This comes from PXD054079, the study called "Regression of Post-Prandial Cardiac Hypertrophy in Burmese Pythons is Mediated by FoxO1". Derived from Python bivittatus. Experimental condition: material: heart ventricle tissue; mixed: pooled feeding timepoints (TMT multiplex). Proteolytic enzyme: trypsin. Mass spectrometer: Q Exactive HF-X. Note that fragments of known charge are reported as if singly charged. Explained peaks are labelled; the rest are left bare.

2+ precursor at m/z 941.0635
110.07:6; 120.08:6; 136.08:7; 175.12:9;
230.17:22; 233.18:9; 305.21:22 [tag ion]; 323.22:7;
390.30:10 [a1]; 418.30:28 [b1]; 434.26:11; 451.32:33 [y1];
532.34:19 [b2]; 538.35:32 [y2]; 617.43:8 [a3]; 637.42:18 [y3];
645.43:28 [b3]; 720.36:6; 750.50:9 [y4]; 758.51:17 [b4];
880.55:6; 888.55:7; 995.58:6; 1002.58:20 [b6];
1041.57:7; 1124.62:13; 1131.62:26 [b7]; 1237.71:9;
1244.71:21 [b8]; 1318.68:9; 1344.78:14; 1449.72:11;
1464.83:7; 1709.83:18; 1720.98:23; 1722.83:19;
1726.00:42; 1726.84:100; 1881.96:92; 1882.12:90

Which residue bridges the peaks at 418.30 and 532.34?
Between the peaks lies a gap of 114.04, matching asparagine (N), for which the residue mass is 114.04.

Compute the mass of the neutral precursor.
Neutral mass = 2 × (m/z − 1.00728) = 1880.112 Da.

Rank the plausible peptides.
(tmtpro)-LNLLEDEIVSK(tmtpro) [very high]

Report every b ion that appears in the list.
b1, b2, b3, b4, b6, b7 and b8.